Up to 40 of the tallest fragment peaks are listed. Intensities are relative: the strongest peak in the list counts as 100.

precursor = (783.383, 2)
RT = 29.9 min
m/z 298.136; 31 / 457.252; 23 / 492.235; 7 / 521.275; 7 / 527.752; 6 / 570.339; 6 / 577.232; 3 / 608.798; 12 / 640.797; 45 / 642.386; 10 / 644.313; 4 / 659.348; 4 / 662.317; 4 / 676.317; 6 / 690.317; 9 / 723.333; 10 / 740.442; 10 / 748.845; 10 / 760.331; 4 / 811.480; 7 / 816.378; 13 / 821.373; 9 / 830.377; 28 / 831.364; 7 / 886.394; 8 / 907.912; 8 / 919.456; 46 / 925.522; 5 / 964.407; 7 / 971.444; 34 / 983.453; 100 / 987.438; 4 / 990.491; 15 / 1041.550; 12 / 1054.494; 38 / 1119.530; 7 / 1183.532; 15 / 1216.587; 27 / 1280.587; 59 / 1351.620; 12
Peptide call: ITAPEAPYSDNIM[+15.9949]K
Probability correct: 0.99
PTMs: oxidation on M13 | Calculated mass: 1564.7443 Da | Intensity explained: 63% | Bond coverage: 8 of 13 | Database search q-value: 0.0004 | Observed mass: 1564.751 Da
Ions assigned: 521.275 is y4 | 723.333 is y6 | 886.394 is y7 | 983.453 is y8 | 492.235 is y8^2+ | 1054.494 is y9 | 527.752 is y9^2+ | 1183.532 is y10 | 1280.587 is y11 | 640.797 is y11^2+ | 1351.620 is y12 | 676.317 is y12^2+ | 919.456 is y8-CH4SO | 990.491 is y9-CH4SO | 1119.530 is y10-CH4SO | 1216.587 is y11-CH4SO | 608.798 is y11-CH4SO^2+ | 644.313 is y12-CH4SO^2+
Another precursor seems to contribute: GGSTGYDNAVALPAGGR [z=2] - 457.252 is y5 | 570.339 is y6 | 740.442 is y8 | 811.480 is y9 | 925.522 is y10

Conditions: The sample was prepared from Arabidopsis thaliana. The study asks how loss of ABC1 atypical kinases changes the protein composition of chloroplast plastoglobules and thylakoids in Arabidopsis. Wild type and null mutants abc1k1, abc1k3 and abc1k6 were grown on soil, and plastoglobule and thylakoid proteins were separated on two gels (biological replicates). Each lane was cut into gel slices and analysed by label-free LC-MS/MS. Conditions of this sample: strain: Col-0; time: 2.5 weeks growth; medium: soil, 16 hour photoperiod. Enzyme: trypsin. Run on Q Exactive.